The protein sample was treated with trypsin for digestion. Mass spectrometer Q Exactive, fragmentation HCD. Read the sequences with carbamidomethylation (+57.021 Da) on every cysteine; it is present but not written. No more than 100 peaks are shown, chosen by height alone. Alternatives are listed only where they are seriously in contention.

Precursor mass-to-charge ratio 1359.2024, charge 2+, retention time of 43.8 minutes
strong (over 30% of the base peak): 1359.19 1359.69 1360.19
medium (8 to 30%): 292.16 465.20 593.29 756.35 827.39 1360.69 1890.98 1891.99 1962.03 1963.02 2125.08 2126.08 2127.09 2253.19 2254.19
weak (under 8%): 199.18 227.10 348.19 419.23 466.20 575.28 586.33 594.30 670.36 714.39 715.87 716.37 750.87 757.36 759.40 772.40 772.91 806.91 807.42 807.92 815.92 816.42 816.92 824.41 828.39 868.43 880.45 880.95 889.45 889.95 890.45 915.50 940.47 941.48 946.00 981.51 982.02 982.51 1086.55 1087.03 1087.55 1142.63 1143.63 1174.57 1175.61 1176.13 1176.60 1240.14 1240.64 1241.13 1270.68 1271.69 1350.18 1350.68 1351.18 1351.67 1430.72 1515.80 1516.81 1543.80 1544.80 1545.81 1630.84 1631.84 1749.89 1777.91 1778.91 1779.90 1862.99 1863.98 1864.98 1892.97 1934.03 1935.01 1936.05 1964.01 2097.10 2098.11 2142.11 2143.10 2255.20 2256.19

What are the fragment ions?
465.20,y4
593.29,y5
756.35,y6
827.39,y7
940.47,y8
1174.57,y10
1086.55,y18++
759.40,b7
915.50,b8
1142.63,b10
1270.68,b11
1430.72,b12
715.87,b12++
1543.80,b13
772.40,b13++
1630.84,b14
815.92,b14++
1777.91,b15
889.45,b15++
1890.98,b16
946.00,b16++
1962.03,b17
981.51,b17++
2125.08,b18
2253.19,b19
1175.61,b20++
1240.14,b21++
575.28,y5-H2O
806.91,b14-H2O++
880.45,b15-H2O++
199.18,a2
1515.80,a13
1749.89,a15
1862.99,a16
1934.03,a17
2097.10,a18
1350.18,prec-H2O++
1359.19,prec++
227.10,int PE
292.16,int YK
348.19,int ISF
419.23,int SFIA
466.20,y4 13C
594.30,y5 13C
716.37,b12++ 13C
757.36,y6 13C
772.91,b13++ 13C
807.42,b14-H2O++ 13C
807.92,b14-H2O++ 13C2
816.42,b14++ 13C
816.92,b14++ 13C2
828.39,y7 13C
880.95,b15-H2O++ 13C
889.95,b15++ 13C
890.45,b15++ 13C2
941.48,y8 13C
982.02,b17++ 13C
1143.63,b10 13C
1240.64,b21++ 13C
1271.69,b11 13C
1350.68,prec-H2O++ 13C
1351.18,prec-H2O++ 13C2
1351.67,prec-H2O++ 13C3
1359.69,prec++ 13C
1360.19,prec++ 13C2
1360.69,prec++ 13C3
1516.81,a13 13C
1544.80,b13 13C
1545.81,b13 13C2
1631.84,b14 13C
1778.91,b15 13C
1891.99,b16 13C
1963.02,b17 13C
1964.01,b17 13C2
2098.11,a18 13C
2126.08,b18 13C
2127.09,b18 13C2
2254.19,b19 13C
2255.20,b19 13C2
2256.19,b19 13C3

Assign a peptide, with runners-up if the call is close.
IIGFDNVRQVQCISFIAYKPEGY
Estimated probability: 0.90

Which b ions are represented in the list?
b7, b8, b10, b11, b12, b13, b14, b15, b16, b17, b18, b19, b20 and b21.

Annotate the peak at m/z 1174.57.
The peak at m/z 1174.57 is y10: the last 10 residues (SFIAYKPEGY), charge 1+.